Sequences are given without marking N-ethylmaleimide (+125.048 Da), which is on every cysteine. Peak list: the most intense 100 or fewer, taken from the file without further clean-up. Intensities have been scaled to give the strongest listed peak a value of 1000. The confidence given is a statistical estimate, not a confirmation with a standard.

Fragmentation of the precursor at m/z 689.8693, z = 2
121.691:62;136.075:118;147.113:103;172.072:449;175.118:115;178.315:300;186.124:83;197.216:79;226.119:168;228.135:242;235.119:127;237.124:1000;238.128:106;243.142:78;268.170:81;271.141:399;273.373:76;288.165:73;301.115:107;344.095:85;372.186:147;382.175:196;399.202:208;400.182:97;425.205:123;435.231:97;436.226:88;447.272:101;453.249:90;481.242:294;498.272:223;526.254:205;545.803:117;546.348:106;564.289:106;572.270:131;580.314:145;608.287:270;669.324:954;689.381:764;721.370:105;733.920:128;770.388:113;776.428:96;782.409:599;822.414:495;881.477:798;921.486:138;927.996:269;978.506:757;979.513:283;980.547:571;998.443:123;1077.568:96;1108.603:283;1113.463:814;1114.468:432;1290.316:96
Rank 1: GNVQVVLPHVTES [near certain]
Modifications: none
Theoretical neutral mass: 1377.7252 Da
Precursor error: -0.9 ppm
Bonds covered: 7 of 12
Neutral mass: 1377.724 Da
Peptide ends: one end was not made by the enzyme
Assigned peaks: 172.072 b(2), 228.135 int(VQ), 235.119 int(PH), 271.141 b(3), 382.175 b(4)-NH3, 399.202 b(4), 447.272 int(VLPH), 481.242 b(5)-NH3, 498.272 b(5), 545.803 y(10)-H2O^2, 572.270 y(5), 580.314 b(6)-NH3, 669.324 y(6), 782.409 y(7), 881.477 y(8), 980.547 y(9), 1108.603 y(10)

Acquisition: Organisms in this study: Yarrowia lipolytica and Rhodotorula toruloides. Recorded for this sample: strain: IFO0880; material: cells; method: label-free data-dependent acquisition, Orbitrap Fusion Lumos. Enzyme used for proteolysis: trypsin. MS/MS fragmentation: HCD.